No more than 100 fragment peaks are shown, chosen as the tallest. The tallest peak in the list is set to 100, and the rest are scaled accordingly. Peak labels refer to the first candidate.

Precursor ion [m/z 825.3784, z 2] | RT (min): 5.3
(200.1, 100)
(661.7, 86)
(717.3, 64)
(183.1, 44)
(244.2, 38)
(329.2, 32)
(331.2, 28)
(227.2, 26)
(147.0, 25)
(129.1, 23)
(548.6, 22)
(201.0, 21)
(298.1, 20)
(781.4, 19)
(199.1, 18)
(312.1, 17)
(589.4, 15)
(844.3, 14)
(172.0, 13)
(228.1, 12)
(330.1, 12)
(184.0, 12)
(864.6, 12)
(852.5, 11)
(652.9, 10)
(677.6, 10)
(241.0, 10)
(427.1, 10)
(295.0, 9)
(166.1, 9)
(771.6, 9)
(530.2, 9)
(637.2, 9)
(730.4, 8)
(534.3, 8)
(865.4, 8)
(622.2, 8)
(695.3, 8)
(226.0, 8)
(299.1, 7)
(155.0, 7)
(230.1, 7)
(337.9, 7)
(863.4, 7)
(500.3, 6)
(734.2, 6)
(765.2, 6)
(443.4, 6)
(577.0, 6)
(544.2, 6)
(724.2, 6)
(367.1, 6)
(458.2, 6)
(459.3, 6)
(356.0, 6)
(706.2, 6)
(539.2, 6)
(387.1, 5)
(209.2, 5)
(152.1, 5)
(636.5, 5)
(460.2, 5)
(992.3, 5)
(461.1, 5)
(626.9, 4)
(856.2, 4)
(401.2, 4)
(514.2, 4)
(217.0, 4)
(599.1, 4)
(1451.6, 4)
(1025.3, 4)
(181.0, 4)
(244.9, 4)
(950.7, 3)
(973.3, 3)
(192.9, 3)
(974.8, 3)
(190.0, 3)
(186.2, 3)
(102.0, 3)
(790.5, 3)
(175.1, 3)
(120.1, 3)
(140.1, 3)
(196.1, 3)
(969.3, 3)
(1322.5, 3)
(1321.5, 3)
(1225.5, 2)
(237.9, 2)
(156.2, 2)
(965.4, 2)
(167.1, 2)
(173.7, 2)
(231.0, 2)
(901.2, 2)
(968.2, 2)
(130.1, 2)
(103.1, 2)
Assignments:
mz,ion
147.0,y1+
244.2,y2+
331.2,y3+
589.4,y5+
717.3,y6+
864.6,y7+
548.6,y9++
1321.5,y11+
661.7,y11++
200.1,b2+
329.2,b3+
129.1,y1-H2O+
227.2,y2-NH3+
183.1,b2-NH3+
312.1,b3-NH3+
172.0,a2+
120.1,imm F
1322.5,y11+ M+1
Top hit: AQEPEAC[+57.0215]FKEESPK
Confidence: 99%
Could also be: none close
PTMs: carbamidomethylation on C7; Calculated monoisotopic mass: 1648.7403 Da; Precursor mass error: +1.2 ppm; Bonds covered: 9 of 13; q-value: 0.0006; Measured neutral mass: 1648.742 Da

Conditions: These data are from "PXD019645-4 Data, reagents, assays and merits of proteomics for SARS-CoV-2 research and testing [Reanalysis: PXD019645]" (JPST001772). Enzyme: trypsin. The instrument used was Orbitrap Fusion Lumos. Fragment m/z values are accurate only to about 0.5.